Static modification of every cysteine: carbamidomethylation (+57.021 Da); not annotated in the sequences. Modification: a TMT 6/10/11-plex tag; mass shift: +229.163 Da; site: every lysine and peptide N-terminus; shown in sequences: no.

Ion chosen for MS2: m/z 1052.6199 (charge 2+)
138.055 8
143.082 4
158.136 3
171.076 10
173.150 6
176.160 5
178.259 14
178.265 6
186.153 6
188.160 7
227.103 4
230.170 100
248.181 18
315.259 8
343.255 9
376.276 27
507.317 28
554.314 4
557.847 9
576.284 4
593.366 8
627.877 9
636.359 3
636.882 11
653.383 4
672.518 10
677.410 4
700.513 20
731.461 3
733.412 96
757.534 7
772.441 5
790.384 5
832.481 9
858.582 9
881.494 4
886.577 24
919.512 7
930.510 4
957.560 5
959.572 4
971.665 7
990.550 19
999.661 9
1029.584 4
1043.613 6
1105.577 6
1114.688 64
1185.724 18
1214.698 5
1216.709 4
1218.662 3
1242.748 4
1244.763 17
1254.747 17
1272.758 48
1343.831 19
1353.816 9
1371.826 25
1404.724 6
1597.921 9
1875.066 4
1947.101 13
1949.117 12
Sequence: LKGEIDASVPEMK (confidence 99%)
Modified residues: only the fixed ones
Theoretical neutral mass: 2103.2218 Da
Precursor mass error: +1.6 ppm
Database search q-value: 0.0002
Organism: Cricetulus griseus
Fragment annotation: 227.103 (internal PE), 230.170 (intact tag), 315.259 (a1), 343.255 (b1), 376.276 (y1), 507.317 (y2), 557.847 (b6 2+), 593.366 (b7 2+), 627.877 (b8-H2O 2+), 636.359 (y3), 636.882 (b8 2+), 672.518 (a2), 677.410 (b9-H2O 2+), 700.513 (b2), 733.412 (y4), 757.534 (b3), 832.481 (y5), 858.582 (a4), 881.494 (y12 2+), 886.577 (b4), 919.512 (y6), 971.665 (a5), 990.550 (y7), 999.661 (b5), 1043.613 (parent-H2O 2+), 1105.577 (y8), 1114.688 (b6), 1185.724 (b7), 1218.662 (y9), 1244.763 (a8), 1254.747 (b8-H2O), 1272.758 (b8), 1343.831 (a9), 1353.816 (b9-H2O), 1371.826 (b9), 1404.724 (y11), 1597.921 (b11)

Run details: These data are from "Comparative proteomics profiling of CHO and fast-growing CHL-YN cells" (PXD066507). Sample source (organism): Cricetulus griseus. Sample conditions: tmt channels: CHO-K1-IgG cells, CHL-YN-IgG cells, lung tissue (triplicates); fraction: 12. Proteins were digested with trypsin. Precursors were fragmented using HCD; instrument: Orbitrap Fusion Lumos.